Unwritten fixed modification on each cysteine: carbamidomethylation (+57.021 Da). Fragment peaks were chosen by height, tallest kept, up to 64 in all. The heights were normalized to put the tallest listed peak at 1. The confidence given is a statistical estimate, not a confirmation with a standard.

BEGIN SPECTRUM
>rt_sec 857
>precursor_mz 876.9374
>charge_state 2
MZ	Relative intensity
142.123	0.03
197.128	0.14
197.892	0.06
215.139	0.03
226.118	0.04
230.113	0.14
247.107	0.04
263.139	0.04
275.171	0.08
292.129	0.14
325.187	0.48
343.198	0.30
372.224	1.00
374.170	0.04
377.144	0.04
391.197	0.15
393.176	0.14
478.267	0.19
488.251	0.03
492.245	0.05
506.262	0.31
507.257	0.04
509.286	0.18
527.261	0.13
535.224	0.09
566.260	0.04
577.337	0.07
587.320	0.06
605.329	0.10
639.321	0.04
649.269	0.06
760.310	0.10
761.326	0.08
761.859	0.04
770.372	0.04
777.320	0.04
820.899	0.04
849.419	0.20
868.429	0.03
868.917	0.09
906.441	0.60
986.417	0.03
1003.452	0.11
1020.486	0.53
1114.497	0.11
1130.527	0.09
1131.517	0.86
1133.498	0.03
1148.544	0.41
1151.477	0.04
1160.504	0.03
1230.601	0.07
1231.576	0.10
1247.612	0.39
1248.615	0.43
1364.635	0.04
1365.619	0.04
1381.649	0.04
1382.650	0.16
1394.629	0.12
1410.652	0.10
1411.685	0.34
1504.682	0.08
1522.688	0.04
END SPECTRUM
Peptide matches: {"LTQYVQNGPNEHPGAK": 0.99}
Monoisotopic mass: 1751.8591 Da | Protein: DNA-directed RNA polymerase subunit (SMACR_05005, A0A8S9A4X7) | Location: 402-417 | Organism: Sordaria macrospora | Observed mass: 1751.860 Da
Identified fragments:
* 197.128 = b2-H2O
* 215.139 = b2
* 226.118 = int. PGA
* 230.113 = int. TQ
* 263.139 = int. YV
* 275.171 = y3
* 292.129 = int. QY
* 325.187 = b3-H2O
* 343.198 = b3
* 372.224 = y4
* 391.197 = int. QYV
* 393.176 = int. TQY
* 478.267 = a4
* 488.251 = b4-H2O
* 492.245 = int. TQYV
* 506.262 = b4
* 509.286 = y5
* 566.260 = y11-NH3++
* 577.337 = a5
* 587.320 = b5-H2O
* 605.329 = b5
* 849.419 = y8
* 868.429 = parent-NH3++
* 906.441 = y9
* 1003.452 = y10-NH3
* 1020.486 = y10
* 1130.527 = y11-H2O
* 1131.517 = y11-NH3
* 1148.544 = y11
* 1247.612 = y12
* 1248.615 = y12 13C
* 1381.649 = b12

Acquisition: This one is from Sordaria macrospora. The digesting enzyme was trypsin.